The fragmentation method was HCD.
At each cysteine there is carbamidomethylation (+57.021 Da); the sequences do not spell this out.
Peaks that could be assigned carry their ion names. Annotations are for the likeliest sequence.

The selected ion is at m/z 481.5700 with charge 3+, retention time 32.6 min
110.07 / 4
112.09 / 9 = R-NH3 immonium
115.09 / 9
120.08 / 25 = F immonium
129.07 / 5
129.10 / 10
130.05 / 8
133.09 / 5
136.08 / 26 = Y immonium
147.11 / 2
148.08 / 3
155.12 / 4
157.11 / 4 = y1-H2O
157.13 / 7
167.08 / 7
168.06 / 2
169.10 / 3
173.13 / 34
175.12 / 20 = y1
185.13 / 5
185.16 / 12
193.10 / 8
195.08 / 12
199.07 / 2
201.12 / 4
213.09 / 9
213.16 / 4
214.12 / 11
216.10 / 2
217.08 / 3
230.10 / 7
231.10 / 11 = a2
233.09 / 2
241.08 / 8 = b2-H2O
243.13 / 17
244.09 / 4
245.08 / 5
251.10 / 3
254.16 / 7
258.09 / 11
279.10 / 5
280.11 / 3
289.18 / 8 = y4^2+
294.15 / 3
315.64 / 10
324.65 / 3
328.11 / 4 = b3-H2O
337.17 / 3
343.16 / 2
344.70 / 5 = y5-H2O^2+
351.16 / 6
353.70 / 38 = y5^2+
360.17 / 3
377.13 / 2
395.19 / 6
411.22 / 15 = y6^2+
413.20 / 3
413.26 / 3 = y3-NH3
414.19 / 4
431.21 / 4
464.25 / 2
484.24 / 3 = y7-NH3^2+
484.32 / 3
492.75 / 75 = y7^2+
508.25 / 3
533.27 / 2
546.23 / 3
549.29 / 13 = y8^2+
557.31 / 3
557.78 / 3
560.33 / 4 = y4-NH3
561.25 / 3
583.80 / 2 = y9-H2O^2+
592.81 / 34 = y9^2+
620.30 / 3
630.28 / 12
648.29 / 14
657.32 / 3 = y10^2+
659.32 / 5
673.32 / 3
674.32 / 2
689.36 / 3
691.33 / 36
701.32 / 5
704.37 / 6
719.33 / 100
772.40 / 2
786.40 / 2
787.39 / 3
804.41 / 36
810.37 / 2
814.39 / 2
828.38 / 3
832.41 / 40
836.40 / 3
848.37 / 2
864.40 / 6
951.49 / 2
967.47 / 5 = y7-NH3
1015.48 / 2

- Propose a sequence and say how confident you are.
  EESIYDEFVRR
Match confidence: 0.99

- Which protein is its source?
  Aldehyde dehydrogenase 1A1 (ALDH1A1, P00352), residues 312 to 322.